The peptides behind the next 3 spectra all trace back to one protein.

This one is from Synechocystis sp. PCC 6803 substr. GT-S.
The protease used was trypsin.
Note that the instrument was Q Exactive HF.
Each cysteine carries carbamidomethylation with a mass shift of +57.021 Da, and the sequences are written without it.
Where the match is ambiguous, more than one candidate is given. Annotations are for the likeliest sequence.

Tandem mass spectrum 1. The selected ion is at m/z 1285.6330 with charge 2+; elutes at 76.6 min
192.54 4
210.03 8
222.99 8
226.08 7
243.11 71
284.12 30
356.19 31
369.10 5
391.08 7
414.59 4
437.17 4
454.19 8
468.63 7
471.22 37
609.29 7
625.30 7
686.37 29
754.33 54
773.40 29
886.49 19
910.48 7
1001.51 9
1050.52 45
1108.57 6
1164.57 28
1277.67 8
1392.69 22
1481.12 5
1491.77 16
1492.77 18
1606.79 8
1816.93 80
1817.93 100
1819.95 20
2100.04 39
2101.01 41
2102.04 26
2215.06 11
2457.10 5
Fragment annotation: y16 isotope (1817.93); y16 (1816.93); b2 (243.11); b7 (754.33); y19++ (1050.52); y19 (2100.04); b4 (471.22); b3 (356.19); int PGE (284.12); y6 (686.37); y7 (773.40); y10 (1164.57); y12 (1392.69); y8 (886.49); y13 isotope (1492.77); y13 (1491.77); y20 (2215.06); y9 (1001.51); y11 (1277.67); b4-NH3 (454.19); y14 (1606.79); int PGEPLD (609.29); b2-NH3 (226.08); b6 (625.30)
Top candidate: NQIDPGEPLDVDIYDLSPEELAK (0.99)

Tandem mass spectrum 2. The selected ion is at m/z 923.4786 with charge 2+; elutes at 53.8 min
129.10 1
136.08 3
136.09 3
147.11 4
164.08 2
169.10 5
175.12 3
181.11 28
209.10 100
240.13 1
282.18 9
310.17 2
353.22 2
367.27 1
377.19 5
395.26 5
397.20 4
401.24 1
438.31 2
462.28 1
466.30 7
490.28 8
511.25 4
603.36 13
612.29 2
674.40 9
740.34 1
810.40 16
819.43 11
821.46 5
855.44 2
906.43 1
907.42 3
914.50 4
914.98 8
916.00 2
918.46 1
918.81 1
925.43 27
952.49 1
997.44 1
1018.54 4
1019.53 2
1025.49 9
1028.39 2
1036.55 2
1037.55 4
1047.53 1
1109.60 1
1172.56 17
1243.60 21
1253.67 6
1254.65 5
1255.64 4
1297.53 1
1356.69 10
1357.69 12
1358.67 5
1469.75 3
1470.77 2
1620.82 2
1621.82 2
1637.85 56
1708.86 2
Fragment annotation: b2 (209.10); y15 (1637.85); a2 (181.11); y11 (1243.60); y10 (1172.56); y7 (810.40); b6 (603.36); y12 isotope (1357.69); y15++ (819.43); y12 (1356.69); b7 (674.40); y9 (1025.49); int PAL (282.18); b5 (490.28); prec-NH3++ (914.98); int PALLA (466.30); b4 (377.19); int AP (169.10); b8 (821.46); int PALL (395.26); b10-H2O (1018.54); y1 (147.11); y4 (511.25); y3 (397.20); y13 (1469.75); y8-NH3 (907.42); Imm-Y (136.08); b10 (1036.55); y5 (612.29); y15-NH3 isotope (1621.82); b10-NH3 (1019.53); int APAL (353.22); y16 (1708.86); y15-NH3 (1620.82); y2 (310.17); y8-H2O (906.43); y1-H2O (129.10); a5 (462.28); int APA (240.13)
Top candidate: HAPALLAFTNPTTNSYK (0.99)

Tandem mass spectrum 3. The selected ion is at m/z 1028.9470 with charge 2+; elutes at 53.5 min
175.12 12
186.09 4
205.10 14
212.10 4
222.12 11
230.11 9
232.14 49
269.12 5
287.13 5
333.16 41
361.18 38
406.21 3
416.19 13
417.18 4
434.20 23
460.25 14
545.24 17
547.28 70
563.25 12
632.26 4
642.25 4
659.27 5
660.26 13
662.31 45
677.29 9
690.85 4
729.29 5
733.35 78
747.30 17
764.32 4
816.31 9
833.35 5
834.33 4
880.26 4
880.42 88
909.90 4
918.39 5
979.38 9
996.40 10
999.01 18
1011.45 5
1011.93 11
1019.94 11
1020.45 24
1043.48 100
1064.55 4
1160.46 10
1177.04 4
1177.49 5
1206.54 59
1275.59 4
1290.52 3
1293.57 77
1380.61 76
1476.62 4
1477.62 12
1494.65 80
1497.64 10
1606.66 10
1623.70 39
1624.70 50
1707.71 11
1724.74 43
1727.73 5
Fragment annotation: y9 (1043.48); y8 (880.42); y13 (1494.65); y7 (733.35); y11 (1293.57); y12 (1380.61); y5 (547.28); y10 (1206.54); y14 isotope (1624.70); y2 (232.14); y6 (662.31); y15 (1724.74); b3 (333.16); y14 (1623.70); y3 (361.18); prec-H2O++ isotope (1020.45); b4 (434.20); b7-NH3 (747.30); b5-H2O (545.24); y4 (460.25); b2 (205.10); b4-H2O (416.19); b6-NH3 (660.26); y13-NH3 (1477.62); y1 (175.12); b5 (563.25); y15-NH3 (1707.71); prec-H2O++ (1019.94); y14-NH3 (1606.66); b10-NH3 (1160.46); b9-H2O (996.40); int QT (230.11); b6 (677.29); b8-H2O (833.35); int GQT-H2O (269.12); b6-H2O (659.27); int GQT (287.13); y16-NH3++ (918.39); b7 (764.32); int GQ (186.09); int QT-H2O (212.10); b4-NH3 (417.18); a4 (406.21)
Top candidate: FGQTENSSYYFADSVEGR (0.99)

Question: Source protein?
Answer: Glutamine synthetase (glnA, P77961).

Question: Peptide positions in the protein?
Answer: FGQTENSSYYFADSVEGR (143-160), HAPALLAFTNPTTNSYK (307-323), NQIDPGEPLDVDIYDLSPEELAK (388-410).

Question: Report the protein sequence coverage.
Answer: The protein has 473 residues and they cover 58 of them (12%).